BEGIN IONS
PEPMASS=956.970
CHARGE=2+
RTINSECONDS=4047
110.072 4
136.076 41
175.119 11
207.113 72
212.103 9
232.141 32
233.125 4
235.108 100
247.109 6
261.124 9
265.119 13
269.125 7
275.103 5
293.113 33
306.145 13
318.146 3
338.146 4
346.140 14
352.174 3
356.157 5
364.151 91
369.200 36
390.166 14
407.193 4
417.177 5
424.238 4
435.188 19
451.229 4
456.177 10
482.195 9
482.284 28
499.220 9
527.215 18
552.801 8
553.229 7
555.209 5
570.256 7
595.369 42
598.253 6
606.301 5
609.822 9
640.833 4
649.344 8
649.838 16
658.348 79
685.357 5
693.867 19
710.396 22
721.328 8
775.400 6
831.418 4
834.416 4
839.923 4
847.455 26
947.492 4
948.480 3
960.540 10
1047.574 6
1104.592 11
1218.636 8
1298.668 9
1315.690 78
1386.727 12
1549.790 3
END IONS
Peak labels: 110.072 = H immonium, 136.076 = Y immonium, 175.119 = y1, 207.113 = a2, 212.103 = internal-PN, 232.141 = y2, 235.108 = b2, 265.119 = internal-YE-28, 269.125 = internal-PNG, 275.103 = internal-YE-18, 293.113 = internal-YE, 346.140 = b3-18, 352.174 = y3-17, 356.157 = internal-PNGS, 364.151 = b3, 369.200 = y3, 456.177 = internal-YEY, 482.284 = y4, 499.220 = a4, 527.215 = b4, 552.801 = y10^2, 570.256 = a5, 595.369 = y5, 598.253 = b5, 606.301 = internal-PNGSLH, 609.822 = y11^2, 649.344 = y12-18^2, 649.838 = y12-17^2, 658.348 = y12^2, 685.357 = y13-17^2, 693.867 = y13^2, 710.396 = y6, 775.400 = y14^2, 839.923 = y15^2, 847.455 = y7, 960.540 = y8, 1047.574 = y9, 1104.592 = y10, 1218.636 = y11, 1298.668 = y12-17, 1315.690 = y12, 1386.727 = y13, 1549.790 = y14
Sequence: AYEYAPNGSLHDILHGR
Chance of being right: 99%
Modified residues: none; Molecular formula: C85H125N25O26; Monoisotopic mass: 1911.9228 Da; Bond coverage: 15 of 16; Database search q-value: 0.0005; Specificity: one end was not made by the enzyme; Residues the ladder does not order: A1-Y2

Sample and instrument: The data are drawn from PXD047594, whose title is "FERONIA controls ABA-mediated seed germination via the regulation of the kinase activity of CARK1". Species: Arabidopsis thaliana. Experimental condition: material: immunoprecipitated protein; extract: immunoprecipitation, tryptic digest. Protease used: trypsin. The instrument was Q Exactive HF, and the fragmentation method was HCD.